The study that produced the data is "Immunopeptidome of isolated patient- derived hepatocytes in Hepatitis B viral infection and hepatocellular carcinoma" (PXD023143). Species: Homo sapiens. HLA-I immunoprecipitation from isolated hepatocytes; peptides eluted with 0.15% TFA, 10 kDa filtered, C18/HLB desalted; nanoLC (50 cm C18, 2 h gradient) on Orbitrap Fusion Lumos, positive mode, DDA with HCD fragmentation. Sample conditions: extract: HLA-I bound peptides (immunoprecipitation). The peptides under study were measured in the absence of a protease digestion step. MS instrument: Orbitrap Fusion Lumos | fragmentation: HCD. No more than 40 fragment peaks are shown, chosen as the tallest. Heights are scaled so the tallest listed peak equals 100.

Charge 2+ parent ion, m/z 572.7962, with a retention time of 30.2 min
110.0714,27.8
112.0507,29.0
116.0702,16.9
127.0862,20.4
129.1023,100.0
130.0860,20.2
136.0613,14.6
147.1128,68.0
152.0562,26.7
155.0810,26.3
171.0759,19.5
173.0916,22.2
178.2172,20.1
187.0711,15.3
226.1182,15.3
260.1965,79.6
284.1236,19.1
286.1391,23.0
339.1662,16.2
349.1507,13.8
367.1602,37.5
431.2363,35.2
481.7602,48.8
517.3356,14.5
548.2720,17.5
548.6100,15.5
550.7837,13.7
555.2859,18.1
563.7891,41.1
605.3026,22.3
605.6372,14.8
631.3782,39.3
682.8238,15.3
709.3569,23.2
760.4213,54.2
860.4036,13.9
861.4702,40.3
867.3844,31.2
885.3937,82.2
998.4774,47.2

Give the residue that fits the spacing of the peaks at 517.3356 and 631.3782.
The observed gap, 114.0426, agrees with the residue mass of asparagine (N), 114.0429.

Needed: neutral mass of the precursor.
The neutral mass is 1143.578 Da, from (m/z − 1.00728) × 2.

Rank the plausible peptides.
[-17.0265]-QATTENKELK
Probability correct: 99%

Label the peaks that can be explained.
129.1023 [y1-H2O], 130.0860 [y1-NH3], 147.1128 [y1], 155.0810 [a2], 173.0916 [int AT], 260.1965 [y2], 284.1236 [b3], 367.1602 [b4-H2O], 431.2363 [y7²⁺], 481.7602 [y8²⁺], 517.3356 [y4], 563.7891 [prec-H2O²⁺], 631.3782 [y5], 760.4213 [y6], 861.4702 [y7], 867.3844 [b8-H2O], 885.3937 [b8], 998.4774 [b9]

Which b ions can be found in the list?
b3, b8 and b9.

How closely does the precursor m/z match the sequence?
By calculation the m/z is 572.7959, which means an error of +0.6 ppm.